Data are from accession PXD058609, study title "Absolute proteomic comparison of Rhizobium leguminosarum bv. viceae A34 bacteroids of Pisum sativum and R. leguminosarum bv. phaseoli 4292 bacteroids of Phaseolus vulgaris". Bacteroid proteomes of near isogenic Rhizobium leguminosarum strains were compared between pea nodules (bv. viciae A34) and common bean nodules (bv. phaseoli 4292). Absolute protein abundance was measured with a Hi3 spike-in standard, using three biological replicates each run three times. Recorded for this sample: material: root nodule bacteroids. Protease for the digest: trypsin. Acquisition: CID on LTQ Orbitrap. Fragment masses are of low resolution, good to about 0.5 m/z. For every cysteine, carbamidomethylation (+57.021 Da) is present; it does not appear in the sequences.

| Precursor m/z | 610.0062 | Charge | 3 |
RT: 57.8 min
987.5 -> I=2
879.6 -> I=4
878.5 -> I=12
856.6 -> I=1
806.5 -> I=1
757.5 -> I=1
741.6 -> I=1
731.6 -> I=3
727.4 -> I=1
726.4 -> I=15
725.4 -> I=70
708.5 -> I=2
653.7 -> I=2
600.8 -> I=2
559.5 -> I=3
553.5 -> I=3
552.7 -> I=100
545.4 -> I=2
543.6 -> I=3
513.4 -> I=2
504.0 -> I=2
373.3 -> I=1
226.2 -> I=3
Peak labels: 559.5 [y5], 731.6 [y7 +GD], 878.5 [y8 +F], 552.7 [y10²⁺ +PK], 513.4 [b4], 725.4 [b6 +PD], 543.6 [y10-H2O²⁺], 726.4 [b6 isotope], 879.6 [y8 isotope]
Leading candidate: REINPDPKFGDLVVTK
Posterior probability: 90%
Alternative assignments: n/a
Elemental formula: C82H134N22O25
Calculated mass: 1826.9890 Da
Precursor mass error: +4.2 ppm
Backbone bonds with an ion: 5 of 15
Species: Rhizobium leguminosarum
Residues whose order the peaks leave open: R1-N4, P5-D6, P7-K8, G10-D11, L12-K16